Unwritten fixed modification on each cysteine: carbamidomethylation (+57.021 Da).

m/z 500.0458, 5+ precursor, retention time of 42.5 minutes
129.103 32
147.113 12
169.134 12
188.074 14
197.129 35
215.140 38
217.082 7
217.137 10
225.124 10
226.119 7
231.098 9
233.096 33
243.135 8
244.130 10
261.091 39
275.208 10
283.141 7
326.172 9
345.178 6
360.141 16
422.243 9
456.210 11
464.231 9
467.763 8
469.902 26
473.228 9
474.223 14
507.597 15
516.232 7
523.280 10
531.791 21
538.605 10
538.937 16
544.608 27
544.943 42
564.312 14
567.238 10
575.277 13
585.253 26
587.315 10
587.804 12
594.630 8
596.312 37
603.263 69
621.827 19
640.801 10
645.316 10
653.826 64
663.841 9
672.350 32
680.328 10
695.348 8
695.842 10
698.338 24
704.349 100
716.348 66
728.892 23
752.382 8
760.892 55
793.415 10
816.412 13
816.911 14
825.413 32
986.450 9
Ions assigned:
mz,ion
147.11,y1 +K
275.21,y2 +K
422.24,y3 +M(ox)
467.76,y7^2
531.79,y8^2 +Q
596.31,y9^2 +E
653.83,y10^2 +D
704.35,y11^2 +T
469.90,y11^3
760.89,y12^2 +L
507.60,y12^3
825.41,y13^2 +E
244.13,b2 +DK
345.18,b3 +T
474.22,b4 +E
603.26,b5 +E
716.35,b6 +L
129.10,y1-H2O
523.28,y8-NH3^2
564.31,y9-CH4SO^2
587.80,y9-NH3^2
621.83,y10-CH4SO^2
645.32,y10-NH3^2
672.35,y11-CH4SO^2
695.35,y11-H2O^2
695.84,y11-NH3^2
728.89,y12-CH4SO^2
752.38,y12-NH3^2
793.42,y13-CH4SO^2
816.41,y13-H2O^2
226.12,b2-H2O
456.21,b4-H2O
585.25,b5-H2O
698.34,b6-H2O
197.13,internal-LT-H2O
215.14,internal-LT
217.08,internal-TD
225.12,internal-EL-H2O
231.10,internal-TE
233.10,internal-ME-CO
243.14,internal-EL
261.09,internal-ME
360.14,internal-TEE
473.23,internal-TEEL
816.91,y13-H2O^2 iso1
Putative peptide: DKTEELMELTDEQRNELM(ox)KK
P(correct): 99%
Modified residues: oxidation on M18 | Molecular formula: C102H174N28O40S2 | Monoisotopic mass: 2495.1884 Da | Error: +1.7 ppm | Share of listed intensity explained: 81% | Bond coverage: 15 of 19 | Organism: Homo sapiens | Order not fixed by the main ion series: D1-K2, R14-L17

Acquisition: Organism of origin: Homo sapiens. The proteins underwent trypsin digestion. Frag. method: HCD.